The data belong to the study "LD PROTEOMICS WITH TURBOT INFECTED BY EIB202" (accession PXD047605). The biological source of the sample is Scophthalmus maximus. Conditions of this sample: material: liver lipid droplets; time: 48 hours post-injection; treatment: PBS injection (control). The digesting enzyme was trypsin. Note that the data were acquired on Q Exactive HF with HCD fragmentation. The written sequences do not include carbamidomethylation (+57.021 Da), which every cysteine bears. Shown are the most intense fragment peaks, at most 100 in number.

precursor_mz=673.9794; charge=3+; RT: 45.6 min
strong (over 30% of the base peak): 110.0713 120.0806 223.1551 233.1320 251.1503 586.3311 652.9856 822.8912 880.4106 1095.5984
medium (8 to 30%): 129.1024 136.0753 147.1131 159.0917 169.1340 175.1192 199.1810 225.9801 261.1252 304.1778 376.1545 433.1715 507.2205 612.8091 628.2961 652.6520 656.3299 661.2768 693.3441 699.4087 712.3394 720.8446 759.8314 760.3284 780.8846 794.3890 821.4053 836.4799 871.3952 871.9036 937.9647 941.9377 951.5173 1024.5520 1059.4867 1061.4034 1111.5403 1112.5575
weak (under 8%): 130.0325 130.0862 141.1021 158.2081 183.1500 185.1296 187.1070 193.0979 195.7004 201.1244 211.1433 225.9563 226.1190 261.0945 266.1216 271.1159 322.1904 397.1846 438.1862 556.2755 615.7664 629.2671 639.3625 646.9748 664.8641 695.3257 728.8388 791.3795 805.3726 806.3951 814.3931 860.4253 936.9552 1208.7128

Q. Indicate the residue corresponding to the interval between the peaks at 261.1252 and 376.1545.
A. The observed gap, 115.0293, agrees with the residue mass of aspartate (D), 115.0269.

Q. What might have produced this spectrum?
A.
1. M(+15.99)IDGFESLCDHLPAATAR (0.99)

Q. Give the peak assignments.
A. {"110.0713": "immonium H", "120.0806": "immonium F", "175.1192": "y1", "183.1500": "int(LP-CO)", "201.1244": "int(SL)", "211.1433": "int(LP)", "223.1551": "int(HL-CO)", "233.1320": "a2", "251.1503": "int(HL)", "261.1252": "b2", "376.1545": "b3", "433.1715": "b4", "556.2755": "y10++", "586.3311": "y6", "612.8091": "y11++", "652.6520": "precursor-CH4SO+++", "652.9856": "precursor-CH4SO+++ 13C", "656.3299": "y12++", "699.4087": "y7", "712.3394": "y13-NH3++", "720.8446": "y13++", "794.3890": "y14++", "814.3931": "y15-NH3++", "822.8912": "y15++", "836.4799": "y8", "871.3952": "y16-H2O++", "871.9036": "y16-NH3++", "880.4106": "y16++", "936.9552": "y17++", "951.5173": "y9", "1111.5403": "y10"}

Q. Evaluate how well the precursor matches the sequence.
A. Error in ppm: -1.3 (calculated m/z 673.9803).